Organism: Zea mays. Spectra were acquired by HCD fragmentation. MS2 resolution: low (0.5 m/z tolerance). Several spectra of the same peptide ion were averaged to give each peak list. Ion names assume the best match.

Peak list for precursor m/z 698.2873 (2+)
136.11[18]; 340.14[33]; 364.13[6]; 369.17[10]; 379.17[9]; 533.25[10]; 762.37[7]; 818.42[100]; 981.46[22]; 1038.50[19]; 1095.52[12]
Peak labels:
533.25 → y(4)
818.42 → y(9)
981.46 → y(10) +Y
1038.50 → y(11) +G
1095.52 → y(12) +G
340.14 → b(5)-H2O
136.11 → Imm-Y
Top hit: EGGGGGYGGGGGGWRD (90%)
Chemical formula: C57H78N20O22 | Theoretical neutral mass: 1394.5600 Da | Explained intensity: 87% | Bond coverage: 5 of 15 | Protein match: Glycine-rich RNA-binding, abscisic acid-inducible protein (RAB15, P10979) | Protein positions: 142-157 | Organism: Zea mays